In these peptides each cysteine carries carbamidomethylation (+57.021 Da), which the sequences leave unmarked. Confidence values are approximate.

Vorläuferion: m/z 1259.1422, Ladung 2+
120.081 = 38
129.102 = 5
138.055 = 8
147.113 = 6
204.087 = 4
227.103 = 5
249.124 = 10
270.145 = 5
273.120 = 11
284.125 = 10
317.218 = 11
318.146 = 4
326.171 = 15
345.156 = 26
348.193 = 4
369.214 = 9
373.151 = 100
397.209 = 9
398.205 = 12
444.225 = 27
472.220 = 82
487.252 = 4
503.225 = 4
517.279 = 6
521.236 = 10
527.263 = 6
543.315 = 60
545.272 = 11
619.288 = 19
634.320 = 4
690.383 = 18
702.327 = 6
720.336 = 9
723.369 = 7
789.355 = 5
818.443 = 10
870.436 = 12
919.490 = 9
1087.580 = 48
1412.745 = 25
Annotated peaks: 147.113 y1, 317.218 y3, 543.315 y5, 690.383 y6, 818.443 y8, 919.490 y9, 1087.580 y11, 1412.745 y14, 373.151 b4, 472.220 b5, 619.288 b6, 720.336 b7, 129.102 y1-H2O, 702.327 b7-H2O, 789.355 b8-H2O, 345.156 a4, 444.225 a5, 227.103 PE internal, 249.124 FT internal, 270.145 PAT internal, 273.120 SGQ internal, 284.125 DPA internal, 326.171 PLD internal, 348.193 VFT internal, 397.209 LDPA internal, 398.205 PATGA internal, 545.272 PATGAF internal, 120.081 imm. F
Assignment: AN(-17.03)GFVFTSGQIPLDPATGAFPEGIK (70%)

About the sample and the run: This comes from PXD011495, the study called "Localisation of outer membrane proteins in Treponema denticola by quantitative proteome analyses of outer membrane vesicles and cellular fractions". The sample material stems from Treponema denticola ATCC 35405. Sample details: strain: ATCC 35405. The protease here was trypsin. Instrument and fragmentation method: Q Exactive, HCD.